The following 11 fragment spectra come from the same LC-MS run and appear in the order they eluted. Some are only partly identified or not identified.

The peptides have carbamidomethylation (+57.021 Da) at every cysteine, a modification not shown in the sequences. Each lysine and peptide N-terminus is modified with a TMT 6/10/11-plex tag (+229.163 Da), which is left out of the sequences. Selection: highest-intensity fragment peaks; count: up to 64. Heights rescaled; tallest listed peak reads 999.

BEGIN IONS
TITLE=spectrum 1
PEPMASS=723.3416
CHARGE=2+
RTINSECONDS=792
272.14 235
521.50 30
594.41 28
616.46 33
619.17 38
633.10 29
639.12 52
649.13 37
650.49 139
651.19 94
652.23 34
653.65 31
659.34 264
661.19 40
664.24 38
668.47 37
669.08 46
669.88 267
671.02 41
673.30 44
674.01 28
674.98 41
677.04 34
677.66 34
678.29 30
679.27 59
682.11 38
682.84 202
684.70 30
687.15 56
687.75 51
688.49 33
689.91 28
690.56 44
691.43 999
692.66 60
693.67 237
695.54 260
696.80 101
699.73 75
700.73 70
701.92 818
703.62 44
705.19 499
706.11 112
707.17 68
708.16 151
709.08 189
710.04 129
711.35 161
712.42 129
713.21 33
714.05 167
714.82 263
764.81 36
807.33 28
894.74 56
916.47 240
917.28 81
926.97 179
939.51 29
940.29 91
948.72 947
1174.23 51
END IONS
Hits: unassigned

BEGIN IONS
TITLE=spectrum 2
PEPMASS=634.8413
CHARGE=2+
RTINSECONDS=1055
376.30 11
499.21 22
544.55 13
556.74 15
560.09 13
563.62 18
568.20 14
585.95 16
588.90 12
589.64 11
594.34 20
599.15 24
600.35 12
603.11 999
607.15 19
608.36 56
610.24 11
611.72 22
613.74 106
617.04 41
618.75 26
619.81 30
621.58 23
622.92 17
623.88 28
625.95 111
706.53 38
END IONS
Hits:
- M(ox)ADVACK | 0.35
- M(ox)DAVCAK | 0.05
- anything else | 0.60
Interpreted peaks under the best match: 706.53 -> y4, 625.95 -> parent-H2O 2+

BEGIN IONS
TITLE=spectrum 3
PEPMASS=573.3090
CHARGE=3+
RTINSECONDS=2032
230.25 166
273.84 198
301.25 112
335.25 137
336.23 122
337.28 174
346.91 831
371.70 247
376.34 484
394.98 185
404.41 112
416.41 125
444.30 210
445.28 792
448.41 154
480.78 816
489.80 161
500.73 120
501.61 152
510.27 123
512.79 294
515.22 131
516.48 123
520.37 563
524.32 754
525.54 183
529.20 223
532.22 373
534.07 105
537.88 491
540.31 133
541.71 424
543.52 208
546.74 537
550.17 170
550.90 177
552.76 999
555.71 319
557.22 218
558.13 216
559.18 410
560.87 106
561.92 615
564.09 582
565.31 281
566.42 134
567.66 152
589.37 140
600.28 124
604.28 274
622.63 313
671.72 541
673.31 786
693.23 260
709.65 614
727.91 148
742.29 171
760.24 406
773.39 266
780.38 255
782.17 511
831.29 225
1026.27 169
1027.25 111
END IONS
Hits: no confident match

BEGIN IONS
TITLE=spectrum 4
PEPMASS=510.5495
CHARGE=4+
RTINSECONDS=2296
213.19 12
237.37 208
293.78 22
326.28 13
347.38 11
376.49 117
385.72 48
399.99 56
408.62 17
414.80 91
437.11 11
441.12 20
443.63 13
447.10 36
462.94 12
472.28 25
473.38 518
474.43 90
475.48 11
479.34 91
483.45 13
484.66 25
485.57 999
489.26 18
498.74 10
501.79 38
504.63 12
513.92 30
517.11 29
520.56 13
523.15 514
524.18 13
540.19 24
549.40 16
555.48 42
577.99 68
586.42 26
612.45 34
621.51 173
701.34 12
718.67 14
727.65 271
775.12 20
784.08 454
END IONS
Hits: unidentified

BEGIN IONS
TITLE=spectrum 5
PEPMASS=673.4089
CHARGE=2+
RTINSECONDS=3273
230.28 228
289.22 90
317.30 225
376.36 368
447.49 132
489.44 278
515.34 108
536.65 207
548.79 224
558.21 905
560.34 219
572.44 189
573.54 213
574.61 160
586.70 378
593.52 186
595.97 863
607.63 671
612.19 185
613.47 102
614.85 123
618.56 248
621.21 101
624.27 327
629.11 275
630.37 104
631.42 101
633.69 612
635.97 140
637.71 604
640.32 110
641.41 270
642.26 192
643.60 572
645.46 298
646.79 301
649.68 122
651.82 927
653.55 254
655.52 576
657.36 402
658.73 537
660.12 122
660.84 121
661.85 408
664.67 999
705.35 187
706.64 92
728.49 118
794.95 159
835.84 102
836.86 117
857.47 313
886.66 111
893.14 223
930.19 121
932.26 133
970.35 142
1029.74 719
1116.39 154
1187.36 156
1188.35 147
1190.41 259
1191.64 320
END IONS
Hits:
- SPNLSEIK | 0.80
- anything else | 0.20
Interpreted peaks: 376.36 -> y1 +K, 489.44 -> y2 +I, 618.56 -> y3 +E, 705.35 -> y4 +S, 1029.74 -> y7 +PNL, 515.34 -> y7 2+, 317.30 -> b1 +S, 641.41 -> b4 +PNL, 728.49 -> b5 +S, 857.47 -> b6 +E, 289.22 -> a1, 613.47 -> a4, 664.67 -> parent-H2O 2+

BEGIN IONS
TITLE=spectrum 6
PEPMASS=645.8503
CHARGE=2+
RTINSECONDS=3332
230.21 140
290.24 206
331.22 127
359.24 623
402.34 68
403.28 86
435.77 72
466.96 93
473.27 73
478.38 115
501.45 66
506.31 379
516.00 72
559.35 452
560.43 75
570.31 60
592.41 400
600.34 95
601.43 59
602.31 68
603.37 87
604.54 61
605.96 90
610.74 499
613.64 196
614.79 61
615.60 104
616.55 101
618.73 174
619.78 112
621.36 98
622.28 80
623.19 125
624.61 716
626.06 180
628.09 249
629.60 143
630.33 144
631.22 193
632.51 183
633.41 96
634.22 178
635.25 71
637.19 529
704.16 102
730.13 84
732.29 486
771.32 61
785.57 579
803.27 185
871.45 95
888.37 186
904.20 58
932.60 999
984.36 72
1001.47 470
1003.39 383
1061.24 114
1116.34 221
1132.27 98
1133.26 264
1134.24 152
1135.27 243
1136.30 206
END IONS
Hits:
- EFPEAEALR | 0.90
Mods: only the fixed ones
Molecular formula: C55[13C]4H92N13[15N]O18
Cleavages seen: 6 of 8
Interpreted peaks: 559.35 -> y5, 785.57 -> y7 +PE, 932.60 -> y8 +F, 466.96 -> y8 2+, 506.31 -> b2 +EF, 603.37 -> b3 +P, 732.29 -> b4 +E, 803.27 -> b5 +A, 1003.39 -> b7 +EA, 331.22 -> a1, 478.38 -> a2, 359.24 -> y3 or b1, 637.19 -> parent-H2O 2+, 560.43 -> y5 isotope

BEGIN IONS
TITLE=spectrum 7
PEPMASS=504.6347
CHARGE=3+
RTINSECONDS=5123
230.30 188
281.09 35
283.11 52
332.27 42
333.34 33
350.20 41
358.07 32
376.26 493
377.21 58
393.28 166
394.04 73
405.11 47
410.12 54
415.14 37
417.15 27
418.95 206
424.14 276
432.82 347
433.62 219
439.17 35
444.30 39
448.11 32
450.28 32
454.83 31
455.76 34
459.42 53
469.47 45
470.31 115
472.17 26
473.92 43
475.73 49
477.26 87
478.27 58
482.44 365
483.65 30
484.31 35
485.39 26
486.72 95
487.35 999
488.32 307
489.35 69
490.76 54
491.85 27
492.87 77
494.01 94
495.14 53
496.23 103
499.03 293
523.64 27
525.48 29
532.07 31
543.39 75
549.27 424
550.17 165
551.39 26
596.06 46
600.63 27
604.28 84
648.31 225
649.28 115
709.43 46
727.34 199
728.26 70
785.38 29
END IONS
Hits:
- LLSPSHVVQFR | 0.70
- anything else | 0.30
Interpreted peaks: 450.28 -> y3 +QFR, 549.27 -> y4 +V, 648.31 -> y5 +V, 785.38 -> y6 +H, 393.28 -> y6 2+, 543.39 -> b3 +LLS, 727.34 -> b5 +PS, 432.82 -> b6 2+ +H, 482.44 -> b7 2+ +V, 550.17 -> y4 isotope, 649.28 -> y5 isotope, 728.26 -> b5 isotope

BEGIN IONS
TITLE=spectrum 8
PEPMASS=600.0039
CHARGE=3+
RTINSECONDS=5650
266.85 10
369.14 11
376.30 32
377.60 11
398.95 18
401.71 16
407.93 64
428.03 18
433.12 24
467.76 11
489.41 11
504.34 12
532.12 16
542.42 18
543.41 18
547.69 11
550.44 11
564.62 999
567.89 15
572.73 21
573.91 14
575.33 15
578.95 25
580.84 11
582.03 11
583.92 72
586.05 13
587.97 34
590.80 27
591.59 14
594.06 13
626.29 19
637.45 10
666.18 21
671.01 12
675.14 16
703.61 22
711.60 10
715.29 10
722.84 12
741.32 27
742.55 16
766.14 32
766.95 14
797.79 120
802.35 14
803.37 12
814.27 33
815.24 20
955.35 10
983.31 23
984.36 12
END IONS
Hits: no confident match

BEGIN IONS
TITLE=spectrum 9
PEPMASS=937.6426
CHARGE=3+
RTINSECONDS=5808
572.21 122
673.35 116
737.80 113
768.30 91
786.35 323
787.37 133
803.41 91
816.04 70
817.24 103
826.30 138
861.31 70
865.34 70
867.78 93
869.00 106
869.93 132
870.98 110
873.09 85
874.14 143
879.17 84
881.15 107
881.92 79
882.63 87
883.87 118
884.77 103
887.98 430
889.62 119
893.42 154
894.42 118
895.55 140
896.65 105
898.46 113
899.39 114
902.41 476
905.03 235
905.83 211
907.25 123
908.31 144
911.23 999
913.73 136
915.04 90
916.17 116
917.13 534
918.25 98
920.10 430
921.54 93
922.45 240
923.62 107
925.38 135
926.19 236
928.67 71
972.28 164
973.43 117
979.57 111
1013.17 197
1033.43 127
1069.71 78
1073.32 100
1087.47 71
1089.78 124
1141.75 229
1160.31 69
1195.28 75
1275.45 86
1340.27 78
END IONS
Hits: no confident match

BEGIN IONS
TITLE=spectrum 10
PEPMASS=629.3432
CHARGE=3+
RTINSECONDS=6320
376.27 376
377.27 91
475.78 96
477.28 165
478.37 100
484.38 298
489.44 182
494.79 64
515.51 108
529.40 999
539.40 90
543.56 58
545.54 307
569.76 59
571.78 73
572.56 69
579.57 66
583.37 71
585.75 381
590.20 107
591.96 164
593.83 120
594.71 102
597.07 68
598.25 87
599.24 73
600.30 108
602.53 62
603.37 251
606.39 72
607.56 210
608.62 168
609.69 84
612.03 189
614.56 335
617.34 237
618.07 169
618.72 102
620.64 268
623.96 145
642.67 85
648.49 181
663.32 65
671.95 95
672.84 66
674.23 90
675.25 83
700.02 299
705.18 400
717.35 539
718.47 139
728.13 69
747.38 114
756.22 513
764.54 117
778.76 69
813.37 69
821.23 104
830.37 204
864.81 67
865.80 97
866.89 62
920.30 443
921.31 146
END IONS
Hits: unknown

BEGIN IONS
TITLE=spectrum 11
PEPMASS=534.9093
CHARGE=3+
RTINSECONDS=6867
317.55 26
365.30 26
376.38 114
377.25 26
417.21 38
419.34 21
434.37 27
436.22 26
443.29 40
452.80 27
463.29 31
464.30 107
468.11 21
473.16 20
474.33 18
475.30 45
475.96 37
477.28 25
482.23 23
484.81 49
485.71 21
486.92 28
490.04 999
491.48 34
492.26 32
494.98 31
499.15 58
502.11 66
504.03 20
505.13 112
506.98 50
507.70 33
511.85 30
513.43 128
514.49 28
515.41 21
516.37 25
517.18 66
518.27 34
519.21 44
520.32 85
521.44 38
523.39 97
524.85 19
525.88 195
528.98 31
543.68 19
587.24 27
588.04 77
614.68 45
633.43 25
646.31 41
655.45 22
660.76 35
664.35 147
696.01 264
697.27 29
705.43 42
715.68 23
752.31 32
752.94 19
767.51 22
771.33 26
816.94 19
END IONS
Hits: not identified

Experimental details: The sample comes from Homo sapiens. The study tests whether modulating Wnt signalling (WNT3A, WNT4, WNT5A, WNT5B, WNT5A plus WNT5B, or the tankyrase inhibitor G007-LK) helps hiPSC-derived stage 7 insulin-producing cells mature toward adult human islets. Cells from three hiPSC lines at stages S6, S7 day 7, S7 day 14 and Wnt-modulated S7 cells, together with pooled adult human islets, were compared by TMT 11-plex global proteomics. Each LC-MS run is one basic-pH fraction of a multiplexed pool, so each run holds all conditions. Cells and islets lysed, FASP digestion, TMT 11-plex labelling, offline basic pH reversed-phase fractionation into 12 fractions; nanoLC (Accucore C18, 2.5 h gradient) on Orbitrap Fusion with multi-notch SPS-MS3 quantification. Sample conditions: run type: fraction series; material: hiPSC-derived pancreatic endocrine cells and adult pancreatic islets (mixed in TMT pool); extract: basic pH reversed-phase peptide fraction. Protein cleavage by trypsin. Note that the data were acquired on Orbitrap Fusion with CID fragmentation. Fragments were measured at unit resolution, so match them within 0.5 m/z.